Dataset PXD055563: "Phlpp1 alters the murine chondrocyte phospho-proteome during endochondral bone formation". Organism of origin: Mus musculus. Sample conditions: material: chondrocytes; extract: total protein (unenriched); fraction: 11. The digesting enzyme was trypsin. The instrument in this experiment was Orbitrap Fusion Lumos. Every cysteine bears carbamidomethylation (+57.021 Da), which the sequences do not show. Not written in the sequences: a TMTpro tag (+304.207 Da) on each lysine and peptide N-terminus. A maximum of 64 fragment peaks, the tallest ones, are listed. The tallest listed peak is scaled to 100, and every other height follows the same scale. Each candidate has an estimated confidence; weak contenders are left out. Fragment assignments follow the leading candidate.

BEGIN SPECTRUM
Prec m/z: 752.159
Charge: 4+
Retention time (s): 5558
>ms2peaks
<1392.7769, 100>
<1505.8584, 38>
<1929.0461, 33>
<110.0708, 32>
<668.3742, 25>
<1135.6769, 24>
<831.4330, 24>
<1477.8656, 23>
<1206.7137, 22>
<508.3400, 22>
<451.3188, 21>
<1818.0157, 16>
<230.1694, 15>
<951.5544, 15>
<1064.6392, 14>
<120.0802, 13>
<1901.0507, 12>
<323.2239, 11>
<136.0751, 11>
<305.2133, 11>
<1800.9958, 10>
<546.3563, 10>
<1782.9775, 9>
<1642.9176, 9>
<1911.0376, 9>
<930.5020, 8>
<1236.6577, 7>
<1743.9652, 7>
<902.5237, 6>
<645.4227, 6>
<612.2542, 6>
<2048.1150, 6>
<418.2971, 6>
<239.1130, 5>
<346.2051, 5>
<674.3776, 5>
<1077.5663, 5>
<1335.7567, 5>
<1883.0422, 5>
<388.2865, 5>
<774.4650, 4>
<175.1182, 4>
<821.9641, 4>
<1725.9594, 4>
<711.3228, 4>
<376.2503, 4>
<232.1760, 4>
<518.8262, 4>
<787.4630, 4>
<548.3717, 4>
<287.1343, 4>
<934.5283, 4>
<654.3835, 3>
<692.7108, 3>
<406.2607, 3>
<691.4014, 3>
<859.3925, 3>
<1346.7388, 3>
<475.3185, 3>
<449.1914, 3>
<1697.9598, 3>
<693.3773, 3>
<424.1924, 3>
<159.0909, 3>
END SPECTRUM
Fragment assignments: y(1) +K = 451.3188, y(2) +G = 508.3400, y(3) +C = 668.3742, y(4) +Y = 831.4330, y(5) +V = 930.5020, y(6) +F = 1077.5663, b(3) +RTE = 691.4014, b(3) 2+ = 346.2051, b(5) +LF = 951.5544, b(6) +I = 1064.6392, b(7) +A = 1135.6769, b(8) +A = 1206.7137, b(9) +E = 1335.7567, b(10) +G = 1392.7769, b(11) +I = 1505.8584, b(12) +H = 1642.9176, b(12) 2+ = 821.9641, b(13) +T = 1743.9652, b(14) +G = 1800.9958, b(15) +Q = 1929.0461, b(16) 3+ +F = 692.7108, b(3)-NH3 = 674.3776, b(4)-NH3 = 787.4630, b(5)-NH3 = 934.5283, b(13)-H2O = 1725.9594, b(14)-H2O = 1782.9775, b(15)-H2O = 1911.0376, a(11) = 1477.8656, a(15) = 1901.0507, HT internal = 239.1130, TGQ internal = 287.1343, HTGQ internal = 424.1924, imm(H) = 110.0708, imm(F) = 120.0802, imm(Y) = 136.0751, intact tag = 305.2133
Best candidate: RTELFIAAEGIHTGQFVYCGK
Assignment confidence: 0.99
Close rivals: none close
Modified residues: only the fixed ones
Elemental formula: C124[13C]14H215N31[15N]4O37S
Calculated monoisotopic mass: 3004.6090 Da
Matched intensity: 78%
Backbone bonds with an ion: 17 of 20
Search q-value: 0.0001
Neutral mass: 3004.607 Da
Residues the ladder does not order: R1-E3, L4-F5